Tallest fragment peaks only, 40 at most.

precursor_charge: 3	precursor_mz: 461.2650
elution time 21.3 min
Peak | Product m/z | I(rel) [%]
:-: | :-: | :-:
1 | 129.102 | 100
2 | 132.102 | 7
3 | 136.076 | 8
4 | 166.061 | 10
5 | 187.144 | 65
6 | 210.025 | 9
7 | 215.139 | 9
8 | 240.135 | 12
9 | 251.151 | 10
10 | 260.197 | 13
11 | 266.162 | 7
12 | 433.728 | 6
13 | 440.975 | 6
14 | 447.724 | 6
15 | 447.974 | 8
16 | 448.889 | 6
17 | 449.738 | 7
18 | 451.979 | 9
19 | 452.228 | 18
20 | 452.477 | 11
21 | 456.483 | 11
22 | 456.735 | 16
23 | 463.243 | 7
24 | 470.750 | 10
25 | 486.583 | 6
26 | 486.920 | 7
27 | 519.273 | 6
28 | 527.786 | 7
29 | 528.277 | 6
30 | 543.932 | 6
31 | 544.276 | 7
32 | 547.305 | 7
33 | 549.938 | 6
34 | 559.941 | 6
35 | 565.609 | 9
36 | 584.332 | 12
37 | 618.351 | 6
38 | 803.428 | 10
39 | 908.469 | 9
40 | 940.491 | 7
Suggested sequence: TLKVHGQATGEKL - very strong, 99%
PTMs: none; Chemical formula: C60H104N18O19; Calculated monoisotopic mass: 1380.7725 Da; Intensity explained: 30%; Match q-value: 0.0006; Species: Homo sapiens; Neutral mass: 1380.773 Da
Fragment annotation: 132.102 [y1] | 187.144 [a2] | 215.139 [b2] | 260.197 [y2] | 470.750 [y9 2+] | 547.305 [y5] | 584.332 [y11 2+] | 618.351 [y6] | 803.428 [y8] | 940.491 [y9]

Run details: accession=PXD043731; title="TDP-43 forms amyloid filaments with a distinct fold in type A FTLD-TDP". The biological material was derived from Homo sapiens. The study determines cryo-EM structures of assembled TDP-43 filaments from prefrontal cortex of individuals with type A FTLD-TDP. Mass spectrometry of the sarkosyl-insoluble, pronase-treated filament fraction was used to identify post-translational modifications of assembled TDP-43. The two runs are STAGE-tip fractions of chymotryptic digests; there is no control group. The peptides result from digestion with chymotrypsin. Acquisition: HCD on Orbitrap Eclipse.